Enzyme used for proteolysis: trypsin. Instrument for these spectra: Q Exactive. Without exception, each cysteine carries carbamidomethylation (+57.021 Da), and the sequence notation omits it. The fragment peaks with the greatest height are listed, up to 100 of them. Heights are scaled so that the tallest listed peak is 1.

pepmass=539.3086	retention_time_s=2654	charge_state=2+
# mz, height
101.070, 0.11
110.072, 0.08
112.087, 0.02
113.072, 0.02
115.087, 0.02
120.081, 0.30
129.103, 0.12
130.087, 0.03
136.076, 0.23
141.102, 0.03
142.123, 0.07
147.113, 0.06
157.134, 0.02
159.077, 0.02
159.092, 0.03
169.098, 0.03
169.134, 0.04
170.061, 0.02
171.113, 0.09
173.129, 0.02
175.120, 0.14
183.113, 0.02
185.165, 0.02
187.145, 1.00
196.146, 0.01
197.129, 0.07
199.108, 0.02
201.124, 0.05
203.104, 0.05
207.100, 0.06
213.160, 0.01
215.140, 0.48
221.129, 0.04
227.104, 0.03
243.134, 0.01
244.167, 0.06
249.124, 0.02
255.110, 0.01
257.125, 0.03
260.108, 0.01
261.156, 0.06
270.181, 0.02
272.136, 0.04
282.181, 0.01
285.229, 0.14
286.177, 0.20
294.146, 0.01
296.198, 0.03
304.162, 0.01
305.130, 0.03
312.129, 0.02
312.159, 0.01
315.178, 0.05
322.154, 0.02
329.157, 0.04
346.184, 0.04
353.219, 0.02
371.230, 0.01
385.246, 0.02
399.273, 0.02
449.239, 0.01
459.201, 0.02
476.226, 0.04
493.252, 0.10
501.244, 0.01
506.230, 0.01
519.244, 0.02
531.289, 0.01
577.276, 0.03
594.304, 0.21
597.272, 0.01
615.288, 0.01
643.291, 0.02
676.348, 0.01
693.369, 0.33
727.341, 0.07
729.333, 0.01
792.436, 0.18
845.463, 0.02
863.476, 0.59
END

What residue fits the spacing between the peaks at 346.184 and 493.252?
The observed gap, 147.068, agrees with the residue mass of phenylalanine (F), 147.068.

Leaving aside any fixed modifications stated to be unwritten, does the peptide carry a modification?
None.

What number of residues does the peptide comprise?
Length: 10 residues.

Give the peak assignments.
  175.120 y1 +R
  346.184 y3 +GN
  493.252 y4 +F
  594.304 y5 +T
  693.369 y6 +V
  792.436 y7 +V
  863.476 y8 +A
  215.140 b2 +TI
  286.177 b3 +A
  385.246 b4 +V
  272.136 y2-NH3
  329.157 y3-NH3
  476.226 y4-NH3
  577.276 y5-NH3
  676.348 y6-NH3
  845.463 y8-H2O
  197.129 b2-H2O
  187.145 a2
  171.113 internal AV
  173.129 internal VT-CO
  183.113 internal VT-H2O
  201.124 internal VT
  221.129 internal TF-CO
  249.124 internal TF
  270.181 internal AVV
  371.230 internal AVVT
  112.087 imm(R-NH3)
  120.081 imm(F)

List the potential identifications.
* TIAVVTFGNR (confidence 0.99)

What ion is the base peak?
The peak at m/z 187.145 belongs to a2, i.e. the first 2 residues (TI), charge 1+, minus CO.

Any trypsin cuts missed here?
The peptide contains none.

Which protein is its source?
Ferredoxin (HMPREF9195_00254, A0AA87NU58, Treponema medium), residues 90 to 99.